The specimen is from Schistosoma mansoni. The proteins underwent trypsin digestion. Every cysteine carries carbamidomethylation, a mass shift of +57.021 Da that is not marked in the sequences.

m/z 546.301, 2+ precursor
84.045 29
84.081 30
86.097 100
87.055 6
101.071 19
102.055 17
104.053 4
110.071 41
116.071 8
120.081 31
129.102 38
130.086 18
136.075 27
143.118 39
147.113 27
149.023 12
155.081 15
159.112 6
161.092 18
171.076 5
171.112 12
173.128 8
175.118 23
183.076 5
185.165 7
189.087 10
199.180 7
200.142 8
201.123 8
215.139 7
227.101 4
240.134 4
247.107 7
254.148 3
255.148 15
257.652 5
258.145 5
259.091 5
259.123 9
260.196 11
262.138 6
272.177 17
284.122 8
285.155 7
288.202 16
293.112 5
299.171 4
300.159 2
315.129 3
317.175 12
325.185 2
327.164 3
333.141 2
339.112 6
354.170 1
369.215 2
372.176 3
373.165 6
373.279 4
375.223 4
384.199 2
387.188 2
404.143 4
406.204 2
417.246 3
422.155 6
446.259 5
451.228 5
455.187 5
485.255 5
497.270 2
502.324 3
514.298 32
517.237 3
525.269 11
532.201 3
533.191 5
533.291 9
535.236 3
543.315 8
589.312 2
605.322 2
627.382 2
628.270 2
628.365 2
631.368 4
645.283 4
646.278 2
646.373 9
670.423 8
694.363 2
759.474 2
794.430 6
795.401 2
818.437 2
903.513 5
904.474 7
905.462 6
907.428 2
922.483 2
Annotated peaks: 147.113: y1, 262.138: y2, 375.223: y3, 446.259: y4, 533.291: y5, 646.373: y6, 903.513: y9, 189.087: b2, 333.141: b4, 129.102: y1-H2O, 130.086: y1-NH3, 258.145: y5-H2O++, 628.365: y6-H2O, 171.076: b2-H2O, 315.129: b4-H2O, 161.092: a2, 387.188: internal SALD, 84.081: imm. K-NH3, 86.097: imm. L/I
Best hit: TSGSILSALDK 0.98
Chemical formula: C46H82N12O18; Cleavages seen: 8 of 10; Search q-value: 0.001; Termini: one end was not made by the enzyme; Residues whose order the peaks leave open: T1-S2, G3-S4